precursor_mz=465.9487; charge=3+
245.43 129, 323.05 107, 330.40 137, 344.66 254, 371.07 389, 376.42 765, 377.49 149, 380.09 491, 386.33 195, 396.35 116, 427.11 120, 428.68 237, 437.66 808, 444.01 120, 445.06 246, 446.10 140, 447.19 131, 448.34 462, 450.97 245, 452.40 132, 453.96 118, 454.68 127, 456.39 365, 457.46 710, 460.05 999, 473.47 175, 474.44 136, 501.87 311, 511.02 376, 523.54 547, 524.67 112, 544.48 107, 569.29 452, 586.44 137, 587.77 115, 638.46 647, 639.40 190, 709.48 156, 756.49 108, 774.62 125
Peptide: VK[+229.1629]ETADFK[+229.1629]
ID confidence: more likely than not, 80%
Other contenders: n/a
Observed mass: 1394.824 Da
Peak labels:
  376.42 y1 +K[+229.1629]
  523.54 y2 +F
  638.46 y3 +D
  709.48 y4 +A
  457.46 b2 +VK[+229.1629]
  586.44 b3 +E
  380.09 b5++ +TA
  437.66 b6++ +D
  511.02 b7++ +F
  501.87 b7-H2O++
  460.05 precursor-H2O+++
  377.49 y1 isotope
  524.67 y2 isotope
  639.40 y3 isotope

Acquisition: The sample was taken from Mus musculus. Experimental condition: strain: C2C12; material: myoblast cells; treatment: APEX-galectin-1 proximity labeling; extract: streptavidin enrichment of biotinylated proteins. Proteins were digested with trypsin. Measured on Orbitrap Fusion (CID). Fragment m/z values are accurate only to about 0.5.